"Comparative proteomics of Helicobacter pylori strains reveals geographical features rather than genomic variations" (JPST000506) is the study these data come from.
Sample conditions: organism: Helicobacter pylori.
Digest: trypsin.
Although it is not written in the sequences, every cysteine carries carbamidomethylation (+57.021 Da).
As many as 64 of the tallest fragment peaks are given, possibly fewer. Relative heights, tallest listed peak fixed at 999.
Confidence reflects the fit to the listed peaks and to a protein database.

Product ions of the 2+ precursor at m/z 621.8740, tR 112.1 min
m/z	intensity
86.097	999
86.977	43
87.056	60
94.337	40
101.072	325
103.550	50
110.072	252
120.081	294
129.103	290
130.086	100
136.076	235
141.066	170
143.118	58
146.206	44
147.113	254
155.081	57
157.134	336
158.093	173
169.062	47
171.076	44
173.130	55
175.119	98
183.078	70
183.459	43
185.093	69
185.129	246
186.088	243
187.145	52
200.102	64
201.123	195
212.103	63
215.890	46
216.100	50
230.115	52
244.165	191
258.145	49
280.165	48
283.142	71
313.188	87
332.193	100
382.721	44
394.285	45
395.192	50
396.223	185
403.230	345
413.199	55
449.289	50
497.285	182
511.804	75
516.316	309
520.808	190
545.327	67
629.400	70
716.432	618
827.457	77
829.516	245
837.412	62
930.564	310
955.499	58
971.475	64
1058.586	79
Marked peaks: 147.113 -> y1 | 332.193 -> y3 | 403.230 -> y4 | 516.316 -> y5 | 629.400 -> y6 | 716.432 -> y7 | 829.516 -> y8 | 930.564 -> y9 | 185.129 -> b2 | 313.188 -> b3 | 129.103 -> y1-H2O | 130.086 -> y1-NH3 | 258.145 -> y2-NH3 | 520.808 -> y10-H2O 2+ | 396.223 -> b4-H2O | 157.134 -> a2 | 158.093 -> int GQ-CO | 173.130 -> int IS-CO | 186.088 -> int GQ | 200.102 -> int AQ | 201.123 -> int IS | 212.103 -> int QT-H2O | 230.115 -> int QT | 86.097 -> imm(L/I) | 101.072 -> imm(Q)
Rank 1: IAQTISLIAGQK (prob. 0.99)
Elemental formula: C55H99N15O17 | Calculated monoisotopic mass: 1241.7343 Da | Matched intensity: 66% | Protein: Large ribosomal subunit protein uL5 (rplE, P56033) | Location: 53-64 | Organism: Helicobacter pylori